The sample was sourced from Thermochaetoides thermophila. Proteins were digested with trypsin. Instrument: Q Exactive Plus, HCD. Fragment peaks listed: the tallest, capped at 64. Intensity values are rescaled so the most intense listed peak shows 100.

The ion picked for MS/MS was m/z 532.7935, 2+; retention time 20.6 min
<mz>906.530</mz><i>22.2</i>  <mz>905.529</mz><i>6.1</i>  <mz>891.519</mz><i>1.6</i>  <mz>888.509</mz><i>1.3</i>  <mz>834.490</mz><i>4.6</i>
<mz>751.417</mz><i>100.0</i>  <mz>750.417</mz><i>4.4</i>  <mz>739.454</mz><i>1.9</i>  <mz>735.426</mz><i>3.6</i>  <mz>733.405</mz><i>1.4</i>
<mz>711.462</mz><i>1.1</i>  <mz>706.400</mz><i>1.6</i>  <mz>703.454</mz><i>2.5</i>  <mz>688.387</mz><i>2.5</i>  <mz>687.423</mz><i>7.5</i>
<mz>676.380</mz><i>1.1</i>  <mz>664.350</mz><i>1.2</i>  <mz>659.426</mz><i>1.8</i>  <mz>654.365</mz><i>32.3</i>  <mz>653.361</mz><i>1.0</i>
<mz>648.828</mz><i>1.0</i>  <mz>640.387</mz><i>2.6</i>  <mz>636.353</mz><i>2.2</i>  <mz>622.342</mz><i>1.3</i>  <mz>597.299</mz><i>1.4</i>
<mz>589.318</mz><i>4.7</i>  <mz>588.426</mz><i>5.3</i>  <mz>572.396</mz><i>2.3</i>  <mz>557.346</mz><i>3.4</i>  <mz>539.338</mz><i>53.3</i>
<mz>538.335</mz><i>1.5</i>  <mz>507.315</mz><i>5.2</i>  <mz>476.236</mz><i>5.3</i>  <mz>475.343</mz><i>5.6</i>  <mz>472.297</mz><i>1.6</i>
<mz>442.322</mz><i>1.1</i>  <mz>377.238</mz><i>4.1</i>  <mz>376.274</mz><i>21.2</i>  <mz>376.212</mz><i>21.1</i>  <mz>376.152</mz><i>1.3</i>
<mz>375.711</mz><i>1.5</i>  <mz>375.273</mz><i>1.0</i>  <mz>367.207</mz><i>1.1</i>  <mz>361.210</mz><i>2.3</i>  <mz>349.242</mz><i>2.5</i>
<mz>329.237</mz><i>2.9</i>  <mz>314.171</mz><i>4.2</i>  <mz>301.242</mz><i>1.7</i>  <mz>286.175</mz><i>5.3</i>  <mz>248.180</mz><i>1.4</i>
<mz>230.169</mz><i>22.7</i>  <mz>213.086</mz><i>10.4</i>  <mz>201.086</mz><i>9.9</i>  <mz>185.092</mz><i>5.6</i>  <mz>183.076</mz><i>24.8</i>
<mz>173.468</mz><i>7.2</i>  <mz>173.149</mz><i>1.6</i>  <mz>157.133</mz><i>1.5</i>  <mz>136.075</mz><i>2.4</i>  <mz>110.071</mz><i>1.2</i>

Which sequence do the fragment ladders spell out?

Precursor m/z = 532.7935, charge = 2+, neutral mass = 1063.572 Da.

y ions: C-terminus first, starting mass water plus a proton (19.018):
y1 376.274: +357.256 = K(+229.16)
y2 539.338: +163.064 = Y
y3 654.365: +115.027 = D
y4 751.417: +97.052 = P
From: last y ion; to: whole peptide (MH+); difference: 313.16 = a gap of unknown composition

The b ladder begins at 1.007 (a proton) and is read from the N-terminus:
b2 201.086: +200.079 = a gap, perhaps A + E
b3 314.171: +113.085 = L/I

Putting the steps together: <gap 200.079>LPDYK(tmt). This is not a full sequence. L is written for L/I.

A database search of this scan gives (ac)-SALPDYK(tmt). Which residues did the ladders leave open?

200.079: (ac)-SA, 200.080 by calculation
Peptide mass: 1063.575 Da (calculated).

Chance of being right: 98%
Annotated peaks:
imm Y	136.075
b2-H2O	183.076
PD-CO internal	185.092
b2	201.086
PD internal	213.086
intact tag	230.169
a3	286.175
b3	314.171
y4-H2O^2	367.207
PDY internal	376.152
y4^2	376.212
y1	376.274
y2	539.338
y3-H2O	636.353
y3	654.365
y4-H2O	733.405
y4	751.417